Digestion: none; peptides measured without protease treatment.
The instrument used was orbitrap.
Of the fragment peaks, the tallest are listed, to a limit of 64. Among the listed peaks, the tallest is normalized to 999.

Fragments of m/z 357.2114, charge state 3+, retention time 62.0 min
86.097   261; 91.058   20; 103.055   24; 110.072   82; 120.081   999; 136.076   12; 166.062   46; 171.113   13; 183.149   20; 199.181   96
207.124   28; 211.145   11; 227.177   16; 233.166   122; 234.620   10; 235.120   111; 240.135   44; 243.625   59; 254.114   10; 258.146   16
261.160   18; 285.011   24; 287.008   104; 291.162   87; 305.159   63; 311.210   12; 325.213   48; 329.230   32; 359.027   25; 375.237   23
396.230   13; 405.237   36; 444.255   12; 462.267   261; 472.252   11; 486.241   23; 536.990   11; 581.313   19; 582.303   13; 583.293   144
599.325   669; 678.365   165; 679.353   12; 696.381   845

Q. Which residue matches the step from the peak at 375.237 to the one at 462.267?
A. The residue mass of serine (S) is 87.032, which matches the gap of 87.030.

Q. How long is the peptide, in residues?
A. Its length is 9 residues.

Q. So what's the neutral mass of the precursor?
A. 1068.612 Da, obtained as 3 × (m/z − 1.00728).

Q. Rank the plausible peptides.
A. FLLPHSSRL
Est. probability: 0.99
Other possibilities: none in contention

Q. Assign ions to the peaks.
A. 120.081 (imm. F), 696.381 (y6+), 599.325 (y5+), 86.097 (imm. L/I), 462.267 (y4+), 678.365 (y6-H2O+), 233.166 (a2+), 235.120 (int PH), 199.181 (int LL-CO), 291.162 (y5-H2O++), 110.072 (imm. H), 405.237 (y7++), 207.124 (int PH-CO), 375.237 (y3+), 183.149 (int LP-CO), 581.313 (y5-H2O+), 261.160 (b2+), 227.177 (int LL), 582.303 (y5-NH3+), 396.230 (y7-H2O++), 444.255 (y4-H2O+), 679.353 (y6-NH3+), 211.145 (int LP)